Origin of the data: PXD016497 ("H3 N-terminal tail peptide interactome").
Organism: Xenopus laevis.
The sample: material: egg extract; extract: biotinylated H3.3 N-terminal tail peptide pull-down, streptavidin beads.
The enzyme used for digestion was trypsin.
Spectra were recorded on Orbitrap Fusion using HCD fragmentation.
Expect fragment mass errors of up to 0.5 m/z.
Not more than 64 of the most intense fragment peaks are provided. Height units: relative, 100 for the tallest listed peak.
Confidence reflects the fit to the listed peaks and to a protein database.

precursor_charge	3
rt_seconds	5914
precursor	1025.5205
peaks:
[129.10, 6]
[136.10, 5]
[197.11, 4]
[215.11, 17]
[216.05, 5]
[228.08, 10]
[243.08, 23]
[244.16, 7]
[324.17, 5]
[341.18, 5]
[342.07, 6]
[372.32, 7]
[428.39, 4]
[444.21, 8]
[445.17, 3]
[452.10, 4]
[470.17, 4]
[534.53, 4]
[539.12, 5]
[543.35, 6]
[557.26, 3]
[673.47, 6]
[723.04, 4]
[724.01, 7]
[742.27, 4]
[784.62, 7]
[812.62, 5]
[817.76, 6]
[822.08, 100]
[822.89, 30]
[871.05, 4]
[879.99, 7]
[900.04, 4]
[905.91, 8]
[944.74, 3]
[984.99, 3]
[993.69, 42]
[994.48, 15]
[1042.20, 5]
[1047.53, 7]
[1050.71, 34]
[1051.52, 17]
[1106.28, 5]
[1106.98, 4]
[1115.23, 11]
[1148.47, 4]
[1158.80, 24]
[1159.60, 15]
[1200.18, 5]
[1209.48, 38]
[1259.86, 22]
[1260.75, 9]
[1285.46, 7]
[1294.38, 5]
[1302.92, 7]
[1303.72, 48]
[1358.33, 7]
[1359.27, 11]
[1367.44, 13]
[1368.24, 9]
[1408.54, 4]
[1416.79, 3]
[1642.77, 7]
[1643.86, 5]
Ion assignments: 215.11 a2, 243.08 b2, 342.07 b3, 372.32 y6^2, 444.21 y3, 445.17 y3 iso1, 470.17 b4, 543.35 y9^2, 557.26 b5, 673.47 y11^2, 724.01 y12^2, 742.27 b7-17, 822.08 y14^2, 905.91 y24-18^3, 993.69 y17^2, 1050.71 y18^2, 1115.23 y19^2, 1158.80 y20^2, 1200.18 y21-18^2, 1209.48 y21^2, 1259.86 y22^2, 1358.33 y24-18^2, 1367.44 y24^2, 1416.79 y25^2, 1642.77 y14, 1643.86 y14 iso1
Interpretation: ELVQSTTSENPMDPVTFIQTLPSDLRR
Confidence in the match: 99%
PTMs: none | Calculated monoisotopic mass: 3073.5390 Da | Bond coverage: 15 of 26 | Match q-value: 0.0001 | From protein: E3 ubiquitin-protein ligase HUWE1 (LOC108704466, A0A8J1LIZ5) | Organism: Xenopus laevis | Precursor neutral mass: 3073.540 Da | Order not fixed by the main ion series: E1-L2, P11-D13, P14-V15, F17-I18, Q19-L21, P22-D24, L25-R27